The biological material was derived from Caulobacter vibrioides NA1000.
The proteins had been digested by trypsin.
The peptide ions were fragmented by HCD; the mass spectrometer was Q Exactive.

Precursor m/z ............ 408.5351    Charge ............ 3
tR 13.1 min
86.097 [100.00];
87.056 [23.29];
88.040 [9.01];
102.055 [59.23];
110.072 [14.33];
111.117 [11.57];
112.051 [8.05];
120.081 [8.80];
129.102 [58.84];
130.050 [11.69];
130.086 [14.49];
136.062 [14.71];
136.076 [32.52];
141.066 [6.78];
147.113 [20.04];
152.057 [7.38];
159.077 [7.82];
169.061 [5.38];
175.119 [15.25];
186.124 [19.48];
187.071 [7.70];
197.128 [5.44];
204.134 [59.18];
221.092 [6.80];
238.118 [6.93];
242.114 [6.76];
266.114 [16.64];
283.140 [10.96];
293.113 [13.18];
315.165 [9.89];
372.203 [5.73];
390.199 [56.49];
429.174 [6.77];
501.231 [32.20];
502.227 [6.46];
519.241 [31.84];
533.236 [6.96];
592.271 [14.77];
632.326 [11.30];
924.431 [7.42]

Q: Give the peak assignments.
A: 147.113 y1 +K, 204.134 y2 +G, 390.199 y4 +GE, 519.241 y5 +E, 632.326 y6 +L, 924.431 y8 +YE, 592.271 b5, 129.102 y1-18, 130.086 y1-17, 186.124 y2-18, 315.165 y3-18, 501.231 y5-18, 283.140 b3-17, 502.227 b9-17^2+, 87.056 a1, 159.077 EG-28 internal, 169.061 EG-18 internal, 187.071 EG internal, 293.113 YE internal, 86.097 immonium L/I, 102.055 immonium E, 136.076 immonium Y

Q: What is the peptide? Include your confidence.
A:
1. NGKYELEGEGK, firm, 99%

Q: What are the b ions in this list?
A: b5.

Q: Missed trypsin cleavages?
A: Yes; the enzyme missed 1, after K3.

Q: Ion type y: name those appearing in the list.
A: y1, y2, y4, y5, y6 and y8.

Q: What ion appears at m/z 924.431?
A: The identity of the m/z 924.431 peak is y8: the last 8 residues (YELEGEGK), charge 1+.